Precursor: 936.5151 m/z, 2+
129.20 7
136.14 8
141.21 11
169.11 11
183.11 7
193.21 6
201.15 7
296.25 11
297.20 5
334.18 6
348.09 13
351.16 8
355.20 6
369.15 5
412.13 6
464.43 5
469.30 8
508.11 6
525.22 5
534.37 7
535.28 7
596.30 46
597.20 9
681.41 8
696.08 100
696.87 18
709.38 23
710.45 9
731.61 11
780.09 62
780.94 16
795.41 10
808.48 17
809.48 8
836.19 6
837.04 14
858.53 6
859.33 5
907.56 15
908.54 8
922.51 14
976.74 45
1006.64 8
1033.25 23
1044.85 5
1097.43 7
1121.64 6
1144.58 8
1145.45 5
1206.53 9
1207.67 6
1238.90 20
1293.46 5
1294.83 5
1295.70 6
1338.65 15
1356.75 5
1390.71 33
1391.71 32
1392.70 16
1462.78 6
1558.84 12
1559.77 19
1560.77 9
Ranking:
  LSIPAPSGNIQLFSVSNK (confidence 0.99)
Molecular formula: C84H138N22O26
Theoretical neutral mass: 1871.0153 Da
Explained intensity: 42%
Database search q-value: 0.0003
Neutral mass: 1871.016 Da
Order not fixed by the main ion series: L1-S2, G8-I10, Q11-L12, S14-V15, S16-K18
Peaks accounted for: y3 348.09 | y5 534.37 | y6 681.41 | y8 922.51 | y11 1206.53 | y12 1293.46 | y13 1390.71 | y13^2+ 696.08 | y14^2+ 731.61 | y15 1558.84 | y15^2+ 780.09 | b2 201.15 | b13 1338.65 | y1-H2O 129.20 | b2-H2O 183.11 | b3-H2O 296.25 | b5-H2O 464.43 | y11 isotope 1207.67 | y13 isotope 1391.71

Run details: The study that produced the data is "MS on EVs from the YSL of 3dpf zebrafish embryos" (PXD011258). The sample comes from Danio rerio. Embryos dissociated with collagenase I; exosomes isolated from supernatant by ultracentrifugation; GFP-trap enrichment; nanoLC C18 100 min gradient on Orbitrap Fusion, HCD with ion trap MS2. Conditions of this sample: material: extracellular vesicles. Enzymatic digestion was performed using trypsin. Instrument used: LTQ Orbitrap. Fragmentation used: HCD. Low-resolution MS/MS; allow 0.5 m/z on fragment masses.